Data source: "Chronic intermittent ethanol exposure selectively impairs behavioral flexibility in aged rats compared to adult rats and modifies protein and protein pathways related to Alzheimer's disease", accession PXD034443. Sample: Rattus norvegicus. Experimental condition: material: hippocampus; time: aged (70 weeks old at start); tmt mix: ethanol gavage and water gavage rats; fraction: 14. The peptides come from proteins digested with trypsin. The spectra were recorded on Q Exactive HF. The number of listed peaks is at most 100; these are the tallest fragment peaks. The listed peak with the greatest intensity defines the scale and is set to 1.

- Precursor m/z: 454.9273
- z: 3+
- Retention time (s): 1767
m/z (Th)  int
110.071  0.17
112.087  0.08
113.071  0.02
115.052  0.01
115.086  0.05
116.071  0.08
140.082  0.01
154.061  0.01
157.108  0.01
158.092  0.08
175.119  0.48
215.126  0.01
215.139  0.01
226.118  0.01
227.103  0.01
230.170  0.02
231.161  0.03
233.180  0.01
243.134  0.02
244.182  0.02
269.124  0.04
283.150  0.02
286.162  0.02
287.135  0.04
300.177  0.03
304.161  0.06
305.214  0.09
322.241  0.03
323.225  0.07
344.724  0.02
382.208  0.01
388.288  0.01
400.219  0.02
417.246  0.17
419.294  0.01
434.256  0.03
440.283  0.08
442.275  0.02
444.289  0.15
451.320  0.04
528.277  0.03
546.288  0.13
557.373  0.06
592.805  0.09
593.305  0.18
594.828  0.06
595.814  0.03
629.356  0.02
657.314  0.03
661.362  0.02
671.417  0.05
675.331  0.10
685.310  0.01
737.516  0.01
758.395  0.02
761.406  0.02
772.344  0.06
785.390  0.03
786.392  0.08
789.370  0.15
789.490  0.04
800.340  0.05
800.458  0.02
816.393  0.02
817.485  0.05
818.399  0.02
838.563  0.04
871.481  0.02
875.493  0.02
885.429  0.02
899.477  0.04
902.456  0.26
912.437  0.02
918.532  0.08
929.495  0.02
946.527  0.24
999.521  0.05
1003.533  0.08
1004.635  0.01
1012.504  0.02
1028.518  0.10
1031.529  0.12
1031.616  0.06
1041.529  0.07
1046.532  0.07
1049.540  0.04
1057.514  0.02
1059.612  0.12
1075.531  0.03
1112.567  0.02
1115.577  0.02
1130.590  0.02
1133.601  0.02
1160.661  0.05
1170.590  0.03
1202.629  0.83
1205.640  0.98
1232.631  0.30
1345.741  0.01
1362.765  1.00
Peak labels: precursor (1362.77), y1 (175.12), y7 (902.46), b5 (946.53), y3 (417.25), y6 (789.37), y4 (546.29), b6 (1059.61), y5 (675.33), cleaved tag (305.21), a5 (918.53), y1-NH3 (158.09), Imm-R-NH3 (112.09), a6 (1031.62), b7²⁺ (594.83), y2 (304.16), b2-NH3 (557.37), y6-NH3 (772.34), b4 (817.49), b3-NH3 (671.42), y2-NH3 (287.14), a4 (789.49), b1²⁺ (231.16), y5-H2O (657.31), y4-H2O (528.28), b5-NH3 (929.50), b4-NH3 (800.46), y3-NH3 (400.22), y7-NH3 (885.43), b3²⁺ (344.72), y1-H2O (157.11)
First choice: (+304.21)-RINEEIER [55%]; alternatively (+304.21)-RLNEELER [45%]
Leucine and isoleucine cannot be told apart here.